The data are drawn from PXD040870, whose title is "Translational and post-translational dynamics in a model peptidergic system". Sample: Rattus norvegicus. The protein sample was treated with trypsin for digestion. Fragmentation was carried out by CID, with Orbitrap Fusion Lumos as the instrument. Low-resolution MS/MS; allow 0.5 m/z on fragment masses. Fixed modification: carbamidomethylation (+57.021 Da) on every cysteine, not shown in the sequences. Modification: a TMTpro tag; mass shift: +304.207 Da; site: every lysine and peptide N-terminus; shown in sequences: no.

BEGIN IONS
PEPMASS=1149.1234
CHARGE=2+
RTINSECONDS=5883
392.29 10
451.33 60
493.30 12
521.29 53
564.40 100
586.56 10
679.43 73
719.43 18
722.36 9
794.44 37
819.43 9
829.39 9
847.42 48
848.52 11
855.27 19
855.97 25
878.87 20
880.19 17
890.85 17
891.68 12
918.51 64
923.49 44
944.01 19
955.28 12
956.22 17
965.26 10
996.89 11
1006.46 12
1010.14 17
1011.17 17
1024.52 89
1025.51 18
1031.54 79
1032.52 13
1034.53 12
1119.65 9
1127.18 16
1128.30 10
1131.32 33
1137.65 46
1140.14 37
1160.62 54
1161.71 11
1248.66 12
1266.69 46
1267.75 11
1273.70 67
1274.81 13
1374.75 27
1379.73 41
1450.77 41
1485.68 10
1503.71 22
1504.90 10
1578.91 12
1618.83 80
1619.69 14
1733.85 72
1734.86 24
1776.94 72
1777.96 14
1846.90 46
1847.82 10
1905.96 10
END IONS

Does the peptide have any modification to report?
No modifications to list.

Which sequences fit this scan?
SEPTQALELTEDDIK
Confidence in the match: 0.99
Alternatives: none

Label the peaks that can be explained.
392.29 is b1, 451.33 is y1, 493.30 is a2, 521.29 is b2, 564.40 is y2, 679.43 is y3, 719.43 is b4, 794.44 is y4, 819.43 is a5, 829.39 is b5-H2O, 847.42 is b5, 848.52 is b5 iso1, 880.19 is y13-H2O++, 918.51 is b6, 923.49 is y5, 1006.46 is y6-H2O, 1024.52 is y6, 1025.51 is y6 iso1, 1031.54 is b7, 1032.52 is b7 iso1, 1119.65 is y7-H2O, 1137.65 is y7, 1140.14 is precursor-H2O++, 1160.62 is b8, 1161.71 is b8 iso1, 1248.66 is y8-H2O, 1266.69 is y8, 1267.75 is y8 iso1, 1273.70 is b9, 1274.81 is b9 iso1, 1374.75 is b10, 1379.73 is y9, 1450.77 is y10, 1485.68 is b11-H2O, 1503.71 is b11, 1504.90 is b11 iso1, 1578.91 is y11, 1618.83 is b12, 1619.69 is b12 iso1, 1733.85 is b13, 1734.86 is b13 iso1, 1776.94 is y13, 1777.96 is y13 iso1, 1846.90 is b14, 1847.82 is b14 iso1, 1905.96 is y14